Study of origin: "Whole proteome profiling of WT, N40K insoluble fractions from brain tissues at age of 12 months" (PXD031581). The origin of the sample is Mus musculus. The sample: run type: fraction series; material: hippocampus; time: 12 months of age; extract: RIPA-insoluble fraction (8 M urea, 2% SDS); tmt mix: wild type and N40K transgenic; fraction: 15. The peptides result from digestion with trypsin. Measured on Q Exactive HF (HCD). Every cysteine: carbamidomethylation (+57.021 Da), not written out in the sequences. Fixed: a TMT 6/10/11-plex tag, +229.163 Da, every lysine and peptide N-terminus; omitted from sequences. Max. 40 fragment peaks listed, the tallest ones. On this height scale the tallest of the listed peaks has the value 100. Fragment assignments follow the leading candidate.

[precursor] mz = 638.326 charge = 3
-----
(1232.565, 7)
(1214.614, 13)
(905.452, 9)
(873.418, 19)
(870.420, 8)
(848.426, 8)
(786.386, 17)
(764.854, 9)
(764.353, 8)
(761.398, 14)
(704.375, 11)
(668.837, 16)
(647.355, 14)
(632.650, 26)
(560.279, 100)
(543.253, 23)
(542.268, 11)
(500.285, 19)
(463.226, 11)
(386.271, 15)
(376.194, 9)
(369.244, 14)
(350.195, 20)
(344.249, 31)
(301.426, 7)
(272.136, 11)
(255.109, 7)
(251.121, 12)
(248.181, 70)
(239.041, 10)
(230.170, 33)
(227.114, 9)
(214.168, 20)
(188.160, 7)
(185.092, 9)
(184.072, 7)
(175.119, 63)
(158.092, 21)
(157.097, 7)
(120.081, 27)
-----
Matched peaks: imm(F) at 120.081, int PS-CO at 157.097, y1-NH3+ at 158.092, y1+ at 175.119, int PS at 185.092, intact tag at 230.170, y2-NH3+ at 272.136, y3+ at 376.194, b1+ at 386.271, y4+ at 463.226, b2-NH3+ at 500.285, y5-H2O+ at 542.268, y5-NH3+ at 543.253, y5+ at 560.279, precursor-NH3+++ at 632.650, b3-NH3+ at 647.355, b11-NH3++ at 668.837, b4-NH3+ at 704.375, b5-NH3+ at 761.398, y15++ at 764.353, y15++ isotope at 764.854, y7-NH3+ at 786.386, b6-NH3+ at 848.426, y8-NH3+ at 873.418, b7-NH3+ at 905.452, y13-NH3+ at 1232.565
Interpretation: RMFGGSGTSSRPSSNR
Probability: 0.90
Modified residues: only the fixed ones
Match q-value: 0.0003
Residues the ladder does not order: M2-R11, S14-N15